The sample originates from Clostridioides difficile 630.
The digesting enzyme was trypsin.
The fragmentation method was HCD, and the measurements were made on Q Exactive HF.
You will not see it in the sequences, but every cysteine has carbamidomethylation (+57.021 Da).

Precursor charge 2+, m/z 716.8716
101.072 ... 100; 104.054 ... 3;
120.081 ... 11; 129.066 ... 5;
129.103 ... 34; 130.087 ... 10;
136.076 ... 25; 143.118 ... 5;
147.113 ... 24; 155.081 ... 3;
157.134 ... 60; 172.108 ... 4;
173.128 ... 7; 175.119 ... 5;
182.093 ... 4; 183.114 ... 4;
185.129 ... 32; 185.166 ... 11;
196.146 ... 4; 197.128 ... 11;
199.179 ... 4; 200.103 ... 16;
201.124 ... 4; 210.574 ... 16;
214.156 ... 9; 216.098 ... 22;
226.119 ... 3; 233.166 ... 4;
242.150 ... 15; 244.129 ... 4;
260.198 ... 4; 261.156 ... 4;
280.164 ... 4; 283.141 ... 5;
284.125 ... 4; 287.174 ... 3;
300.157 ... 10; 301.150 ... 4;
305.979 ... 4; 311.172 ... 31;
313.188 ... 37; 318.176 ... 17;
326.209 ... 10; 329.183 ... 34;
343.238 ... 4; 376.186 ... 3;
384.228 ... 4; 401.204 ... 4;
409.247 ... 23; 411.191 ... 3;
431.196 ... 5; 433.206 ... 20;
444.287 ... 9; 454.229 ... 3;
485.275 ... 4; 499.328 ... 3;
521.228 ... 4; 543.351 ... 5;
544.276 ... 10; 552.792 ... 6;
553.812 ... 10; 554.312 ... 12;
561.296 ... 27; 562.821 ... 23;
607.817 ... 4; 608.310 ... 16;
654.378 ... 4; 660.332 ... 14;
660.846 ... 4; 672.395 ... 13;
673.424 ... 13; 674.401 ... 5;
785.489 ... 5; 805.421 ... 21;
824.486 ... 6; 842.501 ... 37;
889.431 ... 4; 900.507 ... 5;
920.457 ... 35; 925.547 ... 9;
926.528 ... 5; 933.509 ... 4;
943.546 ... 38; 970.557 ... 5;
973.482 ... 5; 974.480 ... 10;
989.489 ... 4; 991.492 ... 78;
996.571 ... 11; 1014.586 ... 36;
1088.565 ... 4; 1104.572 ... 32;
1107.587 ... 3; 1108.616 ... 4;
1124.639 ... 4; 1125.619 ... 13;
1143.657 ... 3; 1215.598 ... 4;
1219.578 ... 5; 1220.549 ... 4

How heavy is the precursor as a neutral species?
1431.729 Da, calculated as (m/z − 1.00728) × 2.

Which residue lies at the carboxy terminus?
Residue: lysine (K).

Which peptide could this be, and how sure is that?
LSQIADMIKDGNK
Certainty: 90%

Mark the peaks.
101.072,immonium Q
104.054,immonium M
129.103,y1-18
130.087,y1-17
147.113,y1
173.128,a2
183.114,b2-18
201.124,b2
244.129,y2-17
261.156,y2
300.157,int. IAD
301.150,y3-17
311.172,b3-18
313.188,int. QIA
318.176,y3
329.183,b3
431.196,int. IADM
433.206,y4
544.276,y5-17
552.792,y10^2
561.296,y5
607.817,y11-18^2
608.310,y11-17^2
660.332,y12^2
805.421,y7
920.457,y8
973.482,y9-18
974.480,y9-17
991.492,y9
1104.572,y10
1215.598,y11-17

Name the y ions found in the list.
y1, y2, y3, y4, y5, y7, y8, y9, y10 and y12.

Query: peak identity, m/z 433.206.
m/z 433.206, ion y4, the last 4 residues (DGNK), charge 1+.

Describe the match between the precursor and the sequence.
The m/z calculates to 716.8769, so the error is -7.3 ppm.

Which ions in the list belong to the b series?
b2 and b3.